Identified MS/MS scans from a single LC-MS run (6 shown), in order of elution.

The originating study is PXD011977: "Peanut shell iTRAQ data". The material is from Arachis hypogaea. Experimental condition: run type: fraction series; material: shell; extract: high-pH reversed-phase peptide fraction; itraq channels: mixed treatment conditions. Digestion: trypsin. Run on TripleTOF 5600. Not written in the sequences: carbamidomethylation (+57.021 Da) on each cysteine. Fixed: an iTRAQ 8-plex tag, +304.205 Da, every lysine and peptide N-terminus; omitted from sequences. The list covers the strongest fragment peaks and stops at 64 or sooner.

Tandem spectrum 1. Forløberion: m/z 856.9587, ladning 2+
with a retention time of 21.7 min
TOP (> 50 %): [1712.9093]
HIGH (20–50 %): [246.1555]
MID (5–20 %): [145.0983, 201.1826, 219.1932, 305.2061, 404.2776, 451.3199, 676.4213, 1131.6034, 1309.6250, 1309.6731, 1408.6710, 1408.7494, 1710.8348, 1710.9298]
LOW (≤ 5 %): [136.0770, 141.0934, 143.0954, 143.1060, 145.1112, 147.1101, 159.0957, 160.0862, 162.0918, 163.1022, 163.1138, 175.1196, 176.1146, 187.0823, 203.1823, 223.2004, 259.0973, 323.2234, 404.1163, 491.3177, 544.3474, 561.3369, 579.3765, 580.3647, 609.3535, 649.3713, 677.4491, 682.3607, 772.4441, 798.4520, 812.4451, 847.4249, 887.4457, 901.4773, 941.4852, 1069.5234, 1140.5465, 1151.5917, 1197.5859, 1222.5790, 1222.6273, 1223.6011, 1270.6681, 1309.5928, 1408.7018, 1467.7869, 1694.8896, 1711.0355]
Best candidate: VSASYEQALVDAR 99%
Calculated monoisotopic mass: 1711.9048 Da
Measured neutral mass: 1711.903 Da
Fragment assignments:
- y1, 175.1196
- y2, 246.1555
- y7, 772.4441
- y8, 901.4773
- y10, 1151.5917
- y11, 1222.6273
- y12, 1309.6250
- b1, 404.2776
- b2, 491.3177
- b4, 649.3713
- b5, 812.4451
- b6, 941.4852
- b11, 1467.7869
- b3-H2O, 544.3474
- precursor, 1712.9093
- Imm-Y, 136.0770

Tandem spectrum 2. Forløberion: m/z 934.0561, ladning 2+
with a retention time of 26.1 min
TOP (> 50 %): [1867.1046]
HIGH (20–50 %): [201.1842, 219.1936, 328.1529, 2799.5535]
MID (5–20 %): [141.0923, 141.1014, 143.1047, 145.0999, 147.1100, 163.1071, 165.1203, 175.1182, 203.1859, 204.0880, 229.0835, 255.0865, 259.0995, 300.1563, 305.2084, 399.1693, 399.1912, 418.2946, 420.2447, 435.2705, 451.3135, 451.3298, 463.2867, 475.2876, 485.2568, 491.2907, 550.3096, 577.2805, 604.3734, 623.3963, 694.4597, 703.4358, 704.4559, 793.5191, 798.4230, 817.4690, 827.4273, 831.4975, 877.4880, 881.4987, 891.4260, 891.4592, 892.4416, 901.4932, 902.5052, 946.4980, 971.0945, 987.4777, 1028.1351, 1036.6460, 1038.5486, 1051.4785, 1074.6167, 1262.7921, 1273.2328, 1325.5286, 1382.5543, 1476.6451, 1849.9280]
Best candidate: WIVQSGVVATAK 90%
Calculated monoisotopic mass: 1866.1188 Da
Measured neutral mass: 1866.098 Da
Fragment assignments:
- y1, 451.3135
- y3, 623.3963
- y5, 793.5191
- y8, 1036.6460
- b1, 491.2907
- b2, 604.3734
- b3, 703.4358
- b4, 831.4975
- b7, 1074.6167
- b5-NH3, 901.4932
- a1, 463.2867
- precursor, 1867.1046
- intact tag, 305.2084

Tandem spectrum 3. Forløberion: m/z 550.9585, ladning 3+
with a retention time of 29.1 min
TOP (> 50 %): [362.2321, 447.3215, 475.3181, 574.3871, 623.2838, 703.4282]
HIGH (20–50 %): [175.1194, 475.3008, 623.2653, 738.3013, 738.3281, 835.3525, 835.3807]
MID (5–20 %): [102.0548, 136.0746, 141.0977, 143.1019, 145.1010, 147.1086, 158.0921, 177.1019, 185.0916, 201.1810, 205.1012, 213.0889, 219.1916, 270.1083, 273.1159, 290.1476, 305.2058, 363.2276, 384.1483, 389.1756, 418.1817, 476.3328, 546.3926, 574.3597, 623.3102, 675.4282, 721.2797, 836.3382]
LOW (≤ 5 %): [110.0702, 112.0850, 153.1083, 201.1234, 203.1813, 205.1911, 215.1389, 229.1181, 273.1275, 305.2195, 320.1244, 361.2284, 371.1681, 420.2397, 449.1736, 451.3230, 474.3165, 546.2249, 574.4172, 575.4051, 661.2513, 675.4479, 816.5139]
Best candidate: GLVELPDGFEDR 99%
Calculated monoisotopic mass: 1649.8568 Da
Measured neutral mass: 1649.854 Da
Fragment assignments:
- y1, 175.1194
- y2, 290.1476
- y5, 623.2838
- y6, 738.3013
- y7, 835.3525
- y7++, 418.1817
- b1, 362.2321
- b2, 475.3181
- b3, 574.3871
- b4, 703.4282
- b5, 816.5139
- y1-NH3, 158.0921
- y2-NH3, 273.1159
- y6-NH3, 721.2797
- a2, 447.3215
- a3, 546.3926
- PD-CO internal, 185.0916
- VE-CO internal, 201.1234
- PD internal, 213.0889
- VE internal, 229.1181
- PDG internal, 270.1083
- DGF internal, 320.1244
- PDGFED internal, 661.2513
- Imm-E, 102.0548

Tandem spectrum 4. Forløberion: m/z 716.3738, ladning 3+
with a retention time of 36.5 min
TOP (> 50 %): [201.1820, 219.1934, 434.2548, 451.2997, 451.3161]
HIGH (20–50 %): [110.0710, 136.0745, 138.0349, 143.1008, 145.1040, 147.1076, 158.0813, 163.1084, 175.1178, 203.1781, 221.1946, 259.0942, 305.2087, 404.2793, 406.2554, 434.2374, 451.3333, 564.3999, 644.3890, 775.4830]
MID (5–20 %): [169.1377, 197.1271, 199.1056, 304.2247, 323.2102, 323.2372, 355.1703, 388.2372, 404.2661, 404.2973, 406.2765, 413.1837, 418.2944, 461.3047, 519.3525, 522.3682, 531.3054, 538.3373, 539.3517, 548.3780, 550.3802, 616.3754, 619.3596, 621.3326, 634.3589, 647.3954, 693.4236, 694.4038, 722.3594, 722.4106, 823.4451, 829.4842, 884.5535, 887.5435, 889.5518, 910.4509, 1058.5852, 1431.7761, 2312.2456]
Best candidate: EPIQGFNFSTTTMLTR 90%
Calculated monoisotopic mass: 2146.1035 Da
Measured neutral mass: 2146.100 Da
Fragment assignments:
- y1, 175.1178
- y5, 621.3326
- y7, 823.4451
- y8, 910.4509
- b1, 434.2548
- b2, 531.3054
- b3, 644.3890
- b5, 829.4842
- a1, 406.2554
- intact tag, 305.2087

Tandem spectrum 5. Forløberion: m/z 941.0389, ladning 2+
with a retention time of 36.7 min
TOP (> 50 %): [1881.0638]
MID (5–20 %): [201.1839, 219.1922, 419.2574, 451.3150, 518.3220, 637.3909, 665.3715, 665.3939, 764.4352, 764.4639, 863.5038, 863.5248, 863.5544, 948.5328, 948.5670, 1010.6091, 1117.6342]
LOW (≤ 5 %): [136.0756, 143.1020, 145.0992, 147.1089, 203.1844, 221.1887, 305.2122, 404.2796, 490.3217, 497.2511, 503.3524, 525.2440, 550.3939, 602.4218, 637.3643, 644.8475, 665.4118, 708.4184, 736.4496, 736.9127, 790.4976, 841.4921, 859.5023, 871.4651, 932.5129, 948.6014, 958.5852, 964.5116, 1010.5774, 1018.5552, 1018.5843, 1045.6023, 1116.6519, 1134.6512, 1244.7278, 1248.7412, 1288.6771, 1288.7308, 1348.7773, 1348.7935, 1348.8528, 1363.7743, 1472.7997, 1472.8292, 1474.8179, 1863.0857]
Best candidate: NVFVVFYAGEK 99%
Calculated monoisotopic mass: 1880.0657 Da
Measured neutral mass: 1880.063 Da
Fragment assignments:
- y1, 451.3150
- y3, 637.3909
- y4, 708.4184
- y6, 1018.5552
- y7, 1117.6342
- y9, 1363.7743
- b1, 419.2574
- b2, 518.3220
- b3, 665.3939
- b4, 764.4639
- b5, 863.5248
- b6, 1010.6091
- a2, 490.3217
- precursor-NH3++, 932.5129
- Imm-Y, 136.0756
- intact tag, 305.2122
Further peaks fit a co-eluting peptide: VVVTSSVSAITPSPGWPSDVVK (3+, m/z 940.87): b2 503.3524, b3 602.4218, b5 790.4976, y6 948.5670, y7 1134.6512, y9 1288.7308

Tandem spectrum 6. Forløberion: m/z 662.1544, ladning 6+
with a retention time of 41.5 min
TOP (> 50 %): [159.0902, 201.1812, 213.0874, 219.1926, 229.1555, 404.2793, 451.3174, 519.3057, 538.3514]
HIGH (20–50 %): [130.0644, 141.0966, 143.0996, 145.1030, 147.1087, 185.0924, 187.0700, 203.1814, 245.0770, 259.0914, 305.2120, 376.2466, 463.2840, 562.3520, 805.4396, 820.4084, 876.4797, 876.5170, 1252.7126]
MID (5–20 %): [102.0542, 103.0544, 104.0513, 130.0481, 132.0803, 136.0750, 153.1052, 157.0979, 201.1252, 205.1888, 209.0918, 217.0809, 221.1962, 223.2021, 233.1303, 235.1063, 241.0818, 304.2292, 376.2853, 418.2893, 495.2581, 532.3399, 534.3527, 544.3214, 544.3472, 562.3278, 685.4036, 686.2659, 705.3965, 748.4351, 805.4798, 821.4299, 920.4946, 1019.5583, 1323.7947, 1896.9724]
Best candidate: VDWDKWVDEDEEEGAGEPDLGGMDFSK 90%
Calculated monoisotopic mass: 3966.8874 Da
Measured neutral mass: 3966.883 Da
Fragment assignments:
- y1, 451.3174
- y2, 538.3514
- b1, 404.2793
- b2, 519.3057
- b3, 705.3965
- b4, 820.4084
- b5, 1252.7126
- b10, 1896.9724
- a1, 376.2853
- WDKW internal, 920.4946
- Imm-E, 102.0542
- Imm-M, 104.0513
- Imm-W, 159.0902
- intact tag, 305.2120